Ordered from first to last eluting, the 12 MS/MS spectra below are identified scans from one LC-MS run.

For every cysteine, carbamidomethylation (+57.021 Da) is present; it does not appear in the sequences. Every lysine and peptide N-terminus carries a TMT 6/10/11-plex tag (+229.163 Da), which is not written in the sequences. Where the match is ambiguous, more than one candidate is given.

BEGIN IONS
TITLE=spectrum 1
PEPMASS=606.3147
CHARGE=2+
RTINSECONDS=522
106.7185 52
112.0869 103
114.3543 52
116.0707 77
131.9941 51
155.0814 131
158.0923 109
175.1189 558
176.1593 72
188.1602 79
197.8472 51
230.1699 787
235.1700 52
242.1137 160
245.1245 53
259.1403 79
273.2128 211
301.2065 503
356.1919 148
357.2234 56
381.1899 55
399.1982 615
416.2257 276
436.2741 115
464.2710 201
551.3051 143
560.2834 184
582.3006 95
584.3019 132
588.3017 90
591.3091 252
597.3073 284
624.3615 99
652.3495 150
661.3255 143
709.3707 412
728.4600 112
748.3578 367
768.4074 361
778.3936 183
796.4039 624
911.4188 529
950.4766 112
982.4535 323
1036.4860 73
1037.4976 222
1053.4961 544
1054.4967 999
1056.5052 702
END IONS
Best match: AYSTGSPGSR (99%)
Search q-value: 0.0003; Protein: Rho family-interacting cell polarization regulator 1 (FAM65A, A0A8V0ZQV7); Residues the ladder does not order: P7-G8
Annotation: 112.09 -> immonium R-NH3, 155.08 -> internal-PG, 158.09 -> y1-NH3, 175.12 -> y1, 230.17 -> tag ion, 242.11 -> internal-GSP, 245.12 -> y2-NH3, 273.21 -> a1, 301.21 -> b1, 399.20 -> y4-NH3, 416.23 -> y4, 436.27 -> a2, 464.27 -> b2, 551.31 -> b3, 560.28 -> y6, 597.31 -> parent-H2O^2+, 652.35 -> b4, 661.33 -> y7, 709.37 -> b5, 748.36 -> y8, 768.41 -> a6, 778.39 -> b6-H2O, 796.40 -> b6, 911.42 -> y9, 950.48 -> b8

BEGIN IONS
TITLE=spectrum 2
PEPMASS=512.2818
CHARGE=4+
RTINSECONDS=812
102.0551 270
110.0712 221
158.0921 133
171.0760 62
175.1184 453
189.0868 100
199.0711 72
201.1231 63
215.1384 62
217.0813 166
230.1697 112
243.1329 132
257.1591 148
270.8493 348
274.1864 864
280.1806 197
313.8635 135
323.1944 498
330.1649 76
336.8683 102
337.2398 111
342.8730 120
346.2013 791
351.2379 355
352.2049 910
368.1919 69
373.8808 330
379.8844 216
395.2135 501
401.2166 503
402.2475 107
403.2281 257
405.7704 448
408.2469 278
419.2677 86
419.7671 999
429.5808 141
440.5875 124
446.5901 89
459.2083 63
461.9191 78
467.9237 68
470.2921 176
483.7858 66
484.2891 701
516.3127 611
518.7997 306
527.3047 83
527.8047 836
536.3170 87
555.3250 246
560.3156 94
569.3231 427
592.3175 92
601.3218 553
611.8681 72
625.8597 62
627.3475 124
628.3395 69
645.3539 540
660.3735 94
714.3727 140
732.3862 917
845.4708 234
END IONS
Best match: NKHESM[Oxidation]ISELEVR (99%)
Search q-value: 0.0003; Protein: Myosin-11 (MYH11, P10587); Residues the ladder does not order: N1-K2
Annotation: 102.06 -> immonium E, 110.07 -> immonium H, 158.09 -> y1-NH3, 175.12 -> y1, 189.09 -> internal-ES-CO, 199.07 -> internal-ES-H2O, 201.12 -> internal-IS, 215.14 -> internal-EL-CO, 217.08 -> internal-ES, 230.17 -> tag ion, 243.13 -> internal-EL, 257.16 -> y2-NH3, 274.19 -> y2, 280.18 -> b3^3+, 323.19 -> b4^3+, 330.16 -> internal-ISE, 351.24 -> b2^2+, 352.20 -> b5^3+, 401.22 -> b6^3+, 403.23 -> y3, 419.77 -> b3^2+, 459.21 -> internal-SELE, 467.92 -> b8^3+, 484.29 -> b4^2+, 516.31 -> y4, 518.80 -> b5-H2O^2+, 527.80 -> b5^2+, 592.32 -> b6-H2O^2+, 601.32 -> b6^2+, 627.35 -> y5-H2O, 645.35 -> y5, 714.37 -> y6-H2O, 732.39 -> y6, 845.47 -> y7

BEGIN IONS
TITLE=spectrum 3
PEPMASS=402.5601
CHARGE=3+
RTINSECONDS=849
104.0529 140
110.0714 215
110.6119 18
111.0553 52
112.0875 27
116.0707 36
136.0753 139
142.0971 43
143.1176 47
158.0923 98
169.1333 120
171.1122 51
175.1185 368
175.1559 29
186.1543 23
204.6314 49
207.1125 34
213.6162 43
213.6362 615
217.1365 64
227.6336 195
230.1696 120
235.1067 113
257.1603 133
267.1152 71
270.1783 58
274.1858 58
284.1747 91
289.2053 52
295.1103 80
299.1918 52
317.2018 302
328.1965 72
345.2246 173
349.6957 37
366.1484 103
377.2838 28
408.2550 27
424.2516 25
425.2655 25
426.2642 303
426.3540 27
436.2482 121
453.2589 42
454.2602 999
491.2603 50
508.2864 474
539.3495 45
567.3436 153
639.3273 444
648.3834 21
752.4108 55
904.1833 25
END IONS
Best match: SHLMYAVR (99%)
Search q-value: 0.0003; Residues the ladder does not order: none
Annotation: 104.05 -> immonium M, 110.07 -> immonium H, 112.09 -> immonium R-NH3, 136.08 -> immonium Y, 143.12 -> internal-AV-CO, 158.09 -> y1-NH3, 171.11 -> internal-AV, 175.12 -> y1, 207.11 -> internal-YA-CO, 227.63 -> b2^2+, 230.17 -> tag ion, 235.11 -> internal-YA, 257.16 -> y2-NH3, 267.12 -> internal-MY-CO, 274.19 -> y2, 284.17 -> b3^2+, 289.21 -> a1, 295.11 -> internal-MY, 317.20 -> b1, 328.20 -> y3-NH3, 345.22 -> y3, 349.70 -> b4^2+, 366.15 -> internal-MYA, 426.26 -> a2, 436.25 -> b2-H2O, 454.26 -> b2, 491.26 -> y4-NH3, 508.29 -> y4, 539.35 -> a3, 567.34 -> b3, 639.33 -> y5, 752.41 -> y6

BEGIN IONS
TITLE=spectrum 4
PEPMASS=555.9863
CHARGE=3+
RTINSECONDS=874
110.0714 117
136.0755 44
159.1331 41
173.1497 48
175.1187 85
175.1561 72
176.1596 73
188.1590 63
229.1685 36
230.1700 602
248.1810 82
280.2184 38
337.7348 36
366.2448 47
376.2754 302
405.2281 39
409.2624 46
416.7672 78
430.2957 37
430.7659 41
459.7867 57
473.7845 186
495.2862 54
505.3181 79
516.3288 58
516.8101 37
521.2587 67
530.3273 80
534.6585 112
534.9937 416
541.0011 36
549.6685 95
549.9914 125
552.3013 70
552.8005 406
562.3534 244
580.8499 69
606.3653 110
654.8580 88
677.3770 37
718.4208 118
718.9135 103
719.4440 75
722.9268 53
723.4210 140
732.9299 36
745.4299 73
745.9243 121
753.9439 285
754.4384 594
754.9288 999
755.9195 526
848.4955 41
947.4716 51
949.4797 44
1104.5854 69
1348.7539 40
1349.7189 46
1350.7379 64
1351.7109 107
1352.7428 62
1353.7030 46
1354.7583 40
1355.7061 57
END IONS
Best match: KSGEEDWK (99%)
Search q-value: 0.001; Protein: Supervillin (SVIL, A0A8V0XIG3); Residues the ladder does not order: K1-S2
Annotation: 230.17 -> tag ion, 337.73 -> b2^2+, 366.24 -> b3^2+, 376.28 -> y1, 430.77 -> b4^2+, 495.29 -> b5^2+, 552.80 -> b6^2+, 562.35 -> y2, 677.38 -> y3, 1104.59 -> b6

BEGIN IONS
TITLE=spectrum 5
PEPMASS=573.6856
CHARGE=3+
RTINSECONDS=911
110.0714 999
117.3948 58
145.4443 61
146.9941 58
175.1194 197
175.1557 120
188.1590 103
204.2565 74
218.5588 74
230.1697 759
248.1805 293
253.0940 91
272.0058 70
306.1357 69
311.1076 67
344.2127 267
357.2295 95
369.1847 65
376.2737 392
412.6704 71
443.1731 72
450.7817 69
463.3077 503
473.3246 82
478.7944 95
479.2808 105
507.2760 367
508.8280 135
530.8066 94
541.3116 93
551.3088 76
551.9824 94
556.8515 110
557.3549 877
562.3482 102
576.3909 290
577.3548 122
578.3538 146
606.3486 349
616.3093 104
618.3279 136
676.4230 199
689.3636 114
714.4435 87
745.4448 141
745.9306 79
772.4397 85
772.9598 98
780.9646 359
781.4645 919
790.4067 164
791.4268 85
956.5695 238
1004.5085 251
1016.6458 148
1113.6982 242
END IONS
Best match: NYVPPKGEK (99%)
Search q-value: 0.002; Protein: High mobility group protein B2 (HMGB2, P26584); Residues the ladder does not order: P5-K6, G7-E8
Annotation: 230.17 -> tag ion, 344.21 -> b1, 376.27 -> y1, 479.28 -> a2, 507.28 -> b2, 508.83 -> y5^2+, 557.35 -> y6^2+, 562.35 -> y3, 578.35 -> a3, 606.35 -> b3, 1016.65 -> y5, 1113.70 -> y6

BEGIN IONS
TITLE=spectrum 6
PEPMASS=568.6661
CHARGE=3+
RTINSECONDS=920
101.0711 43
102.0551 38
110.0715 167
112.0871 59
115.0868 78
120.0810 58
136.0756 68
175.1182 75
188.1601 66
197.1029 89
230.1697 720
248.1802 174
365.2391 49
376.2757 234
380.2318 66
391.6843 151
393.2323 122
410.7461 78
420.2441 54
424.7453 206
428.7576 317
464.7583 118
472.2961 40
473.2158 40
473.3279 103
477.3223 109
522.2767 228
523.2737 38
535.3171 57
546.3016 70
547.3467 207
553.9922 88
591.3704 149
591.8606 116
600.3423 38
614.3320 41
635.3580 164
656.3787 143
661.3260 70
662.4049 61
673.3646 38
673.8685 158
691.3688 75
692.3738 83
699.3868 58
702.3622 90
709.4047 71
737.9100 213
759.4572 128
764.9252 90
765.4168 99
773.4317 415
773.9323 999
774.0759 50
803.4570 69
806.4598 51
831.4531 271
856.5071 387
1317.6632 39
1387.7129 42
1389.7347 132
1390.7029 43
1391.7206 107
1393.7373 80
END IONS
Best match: YELGRPPANTK (99%)
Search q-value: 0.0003; Residues the ladder does not order: none
Annotation: 102.06 -> immonium E, 112.09 -> immonium R-NH3, 136.08 -> immonium Y, 230.17 -> tag ion, 365.24 -> a1, 376.28 -> y1, 380.23 -> y5^2+, 393.23 -> b1, 420.24 -> y6-NH3^2+, 424.75 -> b5^2+, 428.76 -> y6^2+, 464.76 -> b6-NH3^2+, 477.32 -> y2, 522.28 -> b2, 535.32 -> y8^2+, 591.37 -> y3, 591.86 -> y9^2+, 614.33 -> b9^2+, 635.36 -> b3, 656.38 -> y10^2+, 662.40 -> y4, 692.37 -> b4, 759.46 -> y5, 831.45 -> b5-NH3, 856.51 -> y6

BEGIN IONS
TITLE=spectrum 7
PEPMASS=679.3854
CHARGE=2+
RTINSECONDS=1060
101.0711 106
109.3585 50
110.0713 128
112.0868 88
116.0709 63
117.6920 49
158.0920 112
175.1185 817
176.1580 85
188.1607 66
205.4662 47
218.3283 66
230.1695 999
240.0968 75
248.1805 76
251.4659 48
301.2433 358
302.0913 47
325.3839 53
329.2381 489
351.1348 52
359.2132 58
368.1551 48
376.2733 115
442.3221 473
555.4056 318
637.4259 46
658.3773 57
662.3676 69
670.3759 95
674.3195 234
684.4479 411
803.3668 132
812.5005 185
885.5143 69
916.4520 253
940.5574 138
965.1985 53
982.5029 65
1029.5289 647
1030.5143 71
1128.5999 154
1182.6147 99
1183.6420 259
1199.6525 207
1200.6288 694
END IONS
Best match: VLLEQQQDR (99%)
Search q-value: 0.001; Protein: DNA damage inducible 1 homolog 2 (DDI2, A0A1D5NXK6); Residues the ladder does not order: Q7-D8
Annotation: 101.07 -> immonium Q, 112.09 -> immonium R-NH3, 158.09 -> y1-NH3, 175.12 -> y1, 230.17 -> tag ion, 301.24 -> a1, 329.24 -> b1, 442.32 -> b2, 555.41 -> b3, 670.38 -> parent-H2O^2+, 674.32 -> y5, 684.45 -> b4, 803.37 -> y6, 812.50 -> b5, 916.45 -> y7, 940.56 -> b6, 1029.53 -> y8, 1183.64 -> b8

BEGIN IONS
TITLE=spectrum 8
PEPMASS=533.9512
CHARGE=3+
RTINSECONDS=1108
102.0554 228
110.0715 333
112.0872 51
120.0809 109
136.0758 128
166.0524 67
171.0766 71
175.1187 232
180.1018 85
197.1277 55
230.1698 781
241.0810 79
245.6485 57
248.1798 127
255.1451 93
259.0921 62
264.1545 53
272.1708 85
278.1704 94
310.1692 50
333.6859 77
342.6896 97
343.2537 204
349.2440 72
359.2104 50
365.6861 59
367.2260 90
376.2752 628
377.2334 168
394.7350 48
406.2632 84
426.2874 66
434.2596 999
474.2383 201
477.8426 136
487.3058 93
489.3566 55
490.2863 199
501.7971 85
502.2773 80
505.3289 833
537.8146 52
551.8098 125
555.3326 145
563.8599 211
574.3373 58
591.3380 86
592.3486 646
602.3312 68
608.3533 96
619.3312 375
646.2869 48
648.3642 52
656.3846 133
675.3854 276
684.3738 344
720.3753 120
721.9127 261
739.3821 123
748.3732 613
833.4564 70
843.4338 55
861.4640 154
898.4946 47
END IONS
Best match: LM[Oxidation]EEIM[Oxidation]SEK (99%)
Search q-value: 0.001; Residues the ladder does not order: S7-E8
Annotation: 102.06 -> immonium E, 230.17 -> tag ion, 343.25 -> b1, 376.28 -> y1, 426.29 -> b2-CH4SO, 487.31 -> y2-H2O, 490.29 -> b2, 555.33 -> b3-CH4SO, 574.34 -> y3-H2O, 591.34 -> a3, 592.35 -> y3, 619.33 -> b3, 675.39 -> y4-CH4SO, 684.37 -> b4-CH4SO, 720.38 -> a4, 739.38 -> y4, 748.37 -> b4, 833.46 -> a5, 861.46 -> b5

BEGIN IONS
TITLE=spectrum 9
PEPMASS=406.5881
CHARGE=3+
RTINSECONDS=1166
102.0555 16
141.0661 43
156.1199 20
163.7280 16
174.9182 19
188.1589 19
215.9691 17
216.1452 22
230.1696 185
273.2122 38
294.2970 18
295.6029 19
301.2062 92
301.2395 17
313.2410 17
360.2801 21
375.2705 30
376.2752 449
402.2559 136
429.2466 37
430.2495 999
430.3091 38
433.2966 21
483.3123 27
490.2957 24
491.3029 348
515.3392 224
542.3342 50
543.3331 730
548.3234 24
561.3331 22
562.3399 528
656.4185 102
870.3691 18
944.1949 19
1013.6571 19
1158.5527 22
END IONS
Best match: AEIIADK (99%)
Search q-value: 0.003; Protein: Heterogeneous nuclear ribonucleoprotein A0 (HNRNPA0, F1NCI5); Residues the ladder does not order: none
Annotation: 102.06 -> immonium E, 230.17 -> tag ion, 273.21 -> a1, 301.21 -> b1, 376.28 -> y1, 402.26 -> a2, 430.25 -> b2, 491.30 -> y2, 515.34 -> a3, 543.33 -> b3, 562.34 -> y3, 656.42 -> b4

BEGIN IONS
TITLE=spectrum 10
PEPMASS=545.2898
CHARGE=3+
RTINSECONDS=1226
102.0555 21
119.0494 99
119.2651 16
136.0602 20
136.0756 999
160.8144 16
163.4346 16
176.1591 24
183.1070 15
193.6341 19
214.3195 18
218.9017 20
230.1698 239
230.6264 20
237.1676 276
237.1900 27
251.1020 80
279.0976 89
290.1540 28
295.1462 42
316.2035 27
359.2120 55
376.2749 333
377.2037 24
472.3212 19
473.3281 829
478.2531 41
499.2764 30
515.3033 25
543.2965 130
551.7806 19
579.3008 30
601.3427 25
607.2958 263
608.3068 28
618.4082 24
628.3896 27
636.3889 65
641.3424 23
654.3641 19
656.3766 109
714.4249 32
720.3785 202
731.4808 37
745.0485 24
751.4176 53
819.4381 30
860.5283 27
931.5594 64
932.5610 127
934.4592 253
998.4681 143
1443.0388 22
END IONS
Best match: M[Oxidation]TELYDYPK (99%)
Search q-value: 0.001; Residues the ladder does not order: none
Annotation: 102.06 -> immonium E, 136.08 -> immonium Y, 230.17 -> tag ion, 237.17 -> y2^2+, 251.10 -> internal-YD-CO, 279.10 -> internal-YD, 376.27 -> y1, 377.20 -> b1, 473.33 -> y2, 478.25 -> b2, 543.30 -> b3-CH4SO, 579.30 -> a3, 607.30 -> b3, 636.39 -> y3, 656.38 -> b4-CH4SO, 720.38 -> b4, 751.42 -> y4, 819.44 -> b5-CH4SO, 998.47 -> b6

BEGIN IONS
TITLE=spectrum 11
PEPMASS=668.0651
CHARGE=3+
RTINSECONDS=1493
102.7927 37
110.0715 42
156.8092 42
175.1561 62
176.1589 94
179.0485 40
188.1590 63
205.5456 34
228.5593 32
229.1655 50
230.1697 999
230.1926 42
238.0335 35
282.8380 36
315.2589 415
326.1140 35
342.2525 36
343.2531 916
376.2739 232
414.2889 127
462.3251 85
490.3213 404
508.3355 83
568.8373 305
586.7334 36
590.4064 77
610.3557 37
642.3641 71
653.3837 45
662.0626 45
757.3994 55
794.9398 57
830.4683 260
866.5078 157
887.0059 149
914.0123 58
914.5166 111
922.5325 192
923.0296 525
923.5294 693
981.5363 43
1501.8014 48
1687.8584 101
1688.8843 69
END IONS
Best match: IAYSKDFETLK (99%)
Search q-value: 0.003; Protein: Glutathione S-transferase class-mu 26 kDa isozyme (P08515); Residues the ladder does not order: Y3-K5, T9-L10
Annotation: 230.17 -> tag ion, 315.26 -> a1, 343.25 -> b1, 376.27 -> y1, 414.29 -> b2, 568.84 -> b6^2+, 590.41 -> y3, 642.36 -> b7^2+, 662.06 -> parent-H2O^3+, 794.94 -> y9^2+, 830.47 -> y10^2+, 866.51 -> y5, 981.54 -> y6

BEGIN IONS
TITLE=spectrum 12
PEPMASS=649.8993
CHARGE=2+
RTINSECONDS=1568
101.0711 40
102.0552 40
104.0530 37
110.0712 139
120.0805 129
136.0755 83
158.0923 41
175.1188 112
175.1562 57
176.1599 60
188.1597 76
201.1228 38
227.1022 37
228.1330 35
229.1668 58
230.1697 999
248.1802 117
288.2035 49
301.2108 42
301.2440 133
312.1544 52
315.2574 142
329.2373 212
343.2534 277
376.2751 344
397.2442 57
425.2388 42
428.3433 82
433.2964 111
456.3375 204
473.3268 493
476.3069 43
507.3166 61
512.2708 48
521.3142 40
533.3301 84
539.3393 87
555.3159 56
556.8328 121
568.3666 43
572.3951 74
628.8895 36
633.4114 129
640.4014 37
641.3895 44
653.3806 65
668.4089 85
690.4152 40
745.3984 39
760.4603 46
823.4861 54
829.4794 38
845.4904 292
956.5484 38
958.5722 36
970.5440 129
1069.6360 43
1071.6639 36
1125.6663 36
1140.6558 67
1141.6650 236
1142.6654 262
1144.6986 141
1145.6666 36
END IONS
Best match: VFGINKY (95%)
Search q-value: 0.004; Protein: ORM1-like protein 2 (ORMDL2, Q5ZIU0); Residues the ladder does not order: K6-Y7
Annotation: 120.08 -> immonium F, 136.08 -> immonium Y, 230.17 -> tag ion, 301.24 -> a1, 329.24 -> b1, 476.31 -> b2, 533.33 -> b3, 539.34 -> y2, 641.39 -> parent-NH3^2+, 653.38 -> y3, 760.46 -> b5, 823.49 -> y5, 970.54 -> y6

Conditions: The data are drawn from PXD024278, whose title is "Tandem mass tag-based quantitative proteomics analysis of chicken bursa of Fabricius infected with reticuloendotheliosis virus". Sample origin: Gallus gallus. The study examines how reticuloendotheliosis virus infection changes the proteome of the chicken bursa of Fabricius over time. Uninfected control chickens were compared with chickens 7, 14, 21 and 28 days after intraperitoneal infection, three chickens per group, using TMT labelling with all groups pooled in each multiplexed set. Experimental condition: strain: specific-pathogen-free chicken; material: bursa of Fabricius; fraction: 8. enzyme=trypsin. MS instrument: Q Exactive Plus | fragmentation: HCD.